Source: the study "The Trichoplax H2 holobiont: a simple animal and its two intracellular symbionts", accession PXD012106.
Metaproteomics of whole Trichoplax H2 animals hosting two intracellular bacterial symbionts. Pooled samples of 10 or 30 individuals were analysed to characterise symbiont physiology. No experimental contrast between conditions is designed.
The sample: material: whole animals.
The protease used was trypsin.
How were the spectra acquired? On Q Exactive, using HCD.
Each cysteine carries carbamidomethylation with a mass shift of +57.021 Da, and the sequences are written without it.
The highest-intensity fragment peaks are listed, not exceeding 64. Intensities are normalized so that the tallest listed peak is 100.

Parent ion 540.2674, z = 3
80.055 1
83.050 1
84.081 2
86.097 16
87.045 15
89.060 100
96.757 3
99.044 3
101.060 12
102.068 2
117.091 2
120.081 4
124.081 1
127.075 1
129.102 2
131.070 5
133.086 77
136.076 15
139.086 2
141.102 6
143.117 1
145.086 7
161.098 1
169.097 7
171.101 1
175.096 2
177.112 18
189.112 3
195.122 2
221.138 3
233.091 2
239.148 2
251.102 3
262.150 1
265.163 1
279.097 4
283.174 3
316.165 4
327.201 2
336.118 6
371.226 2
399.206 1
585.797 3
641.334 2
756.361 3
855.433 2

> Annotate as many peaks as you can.
ion	m/z
Imm-L/I	86.10
Imm-F	120.08
Imm-Y	136.08
a2	251.10
y2	262.15
b2	279.10
b3	336.12
y3	399.21
y10^2+	585.80
y5	641.33
y6	756.36
y7	855.43

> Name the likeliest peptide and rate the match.
* YDGLPAFVDELHSR [99%]

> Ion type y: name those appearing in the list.
y2, y3, y5, y6, y7 and y10.

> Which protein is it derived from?
P-type domain-containing protein (TRIADDRAFT_25103, B3RWC4, Trichoplax adhaerens), residues 1287 to 1300.

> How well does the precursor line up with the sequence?
By calculation the m/z is 540.2669, which means an error of +1.0 ppm.

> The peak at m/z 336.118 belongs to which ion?
The ion observed at m/z 336.118 is b3. It represents the first 3 residues (YDG), charge 1+.